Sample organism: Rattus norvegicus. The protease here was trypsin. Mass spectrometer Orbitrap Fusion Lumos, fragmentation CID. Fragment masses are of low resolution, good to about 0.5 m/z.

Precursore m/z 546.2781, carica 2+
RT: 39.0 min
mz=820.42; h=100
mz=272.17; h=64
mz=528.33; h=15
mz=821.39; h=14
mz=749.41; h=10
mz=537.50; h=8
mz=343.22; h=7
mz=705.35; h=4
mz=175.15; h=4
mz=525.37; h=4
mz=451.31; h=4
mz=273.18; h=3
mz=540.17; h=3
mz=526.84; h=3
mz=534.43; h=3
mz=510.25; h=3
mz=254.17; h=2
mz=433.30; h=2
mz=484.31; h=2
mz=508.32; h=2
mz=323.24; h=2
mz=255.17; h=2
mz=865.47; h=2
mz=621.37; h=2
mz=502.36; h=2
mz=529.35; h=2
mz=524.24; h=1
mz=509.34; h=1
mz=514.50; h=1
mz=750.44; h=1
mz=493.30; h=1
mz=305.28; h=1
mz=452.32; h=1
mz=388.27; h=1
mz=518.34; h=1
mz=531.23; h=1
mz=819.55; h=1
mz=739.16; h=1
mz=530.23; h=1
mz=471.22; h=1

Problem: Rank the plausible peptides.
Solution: (tmtpro)-GMPDDPR (prob. 0.95)

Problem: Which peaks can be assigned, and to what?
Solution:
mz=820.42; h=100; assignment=b5
mz=272.17; h=64; assignment=y2
mz=528.33; h=15; assignment=?
mz=821.39; h=14; assignment=b5 iso1
mz=749.41; h=10; assignment=?
mz=537.50; h=8; assignment=prec-18^2
mz=343.22; h=7; assignment=?
mz=705.35; h=4; assignment=b4
mz=175.15; h=4; assignment=y1
mz=525.37; h=4; assignment=?
mz=451.31; h=4; assignment=?
mz=273.18; h=3; assignment=?
mz=540.17; h=3; assignment=?
mz=526.84; h=3; assignment=?
mz=534.43; h=3; assignment=?
mz=510.25; h=3; assignment=?
mz=254.17; h=2; assignment=y2-18
mz=433.30; h=2; assignment=?
mz=484.31; h=2; assignment=?
mz=508.32; h=2; assignment=?
mz=323.24; h=2; assignment=?
mz=255.17; h=2; assignment=?
mz=865.47; h=2; assignment=?
mz=621.37; h=2; assignment=?
mz=502.36; h=2; assignment=?
mz=529.35; h=2; assignment=?
mz=524.24; h=1; assignment=?
mz=509.34; h=1; assignment=?
mz=514.50; h=1; assignment=?
mz=750.44; h=1; assignment=?
mz=493.30; h=1; assignment=?
mz=305.28; h=1; assignment=?
mz=452.32; h=1; assignment=?
mz=388.27; h=1; assignment=?
mz=518.34; h=1; assignment=?
mz=531.23; h=1; assignment=?
mz=819.55; h=1; assignment=?
mz=739.16; h=1; assignment=?
mz=530.23; h=1; assignment=?
mz=471.22; h=1; assignment=?